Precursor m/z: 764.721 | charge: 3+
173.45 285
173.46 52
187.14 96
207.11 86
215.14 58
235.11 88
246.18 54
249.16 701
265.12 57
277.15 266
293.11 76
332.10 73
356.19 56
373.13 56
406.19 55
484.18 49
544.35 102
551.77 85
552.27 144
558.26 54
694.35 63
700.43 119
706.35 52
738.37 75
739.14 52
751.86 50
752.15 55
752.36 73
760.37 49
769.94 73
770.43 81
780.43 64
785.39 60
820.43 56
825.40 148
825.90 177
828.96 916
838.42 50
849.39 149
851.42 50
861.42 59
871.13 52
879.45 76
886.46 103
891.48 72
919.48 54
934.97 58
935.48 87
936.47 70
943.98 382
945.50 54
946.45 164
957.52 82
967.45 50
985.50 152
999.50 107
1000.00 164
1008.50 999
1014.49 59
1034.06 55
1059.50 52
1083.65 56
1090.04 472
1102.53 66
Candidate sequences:
1) IYES[Formyl]DPFARLDQEGVGQLVK | probable
Chemical formula: C102H158N26O34 | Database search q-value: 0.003 | Precursor neutral mass: 2291.141 Da | Order not fixed by the main ion series: F7-D11, Q12-E13, G14-V15, G16-Q17, V19-K20
Annotation: 246.18 (y2), 249.16 (a2), 265.12 (internal YE-CO), 277.15 (b2), 293.11 (internal YE), 373.13 (internal DQE), 406.19 (b3), 544.35 (y5), 700.43 (y7), 780.43 (y14++), 820.43 (y15-NH3++), 828.96 (y15++), 886.46 (y16++), 934.97 (y17-H2O++), 935.48 (y17-NH3++), 943.98 (y17++), 957.52 (y9), 967.45 (b17++), 999.50 (y18-H2O++), 1000.00 (y18-NH3++), 1008.50 (y18++), 1090.04 (y19++)

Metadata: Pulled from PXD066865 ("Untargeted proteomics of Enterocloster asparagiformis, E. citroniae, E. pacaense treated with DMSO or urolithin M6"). Anaerobic cultures treated 4 h with 50 µM urolithin M6 or DMSO; cells pelleted, PBS-washed, sonicated in Tris/NaCl lysis buffer with protease inhibitors; soluble proteins analysed by untargeted LC-MS/MS on an Orbitrap Fusion. Proteins were subjected to digestion with trypsin. Spectra from Orbitrap Fusion.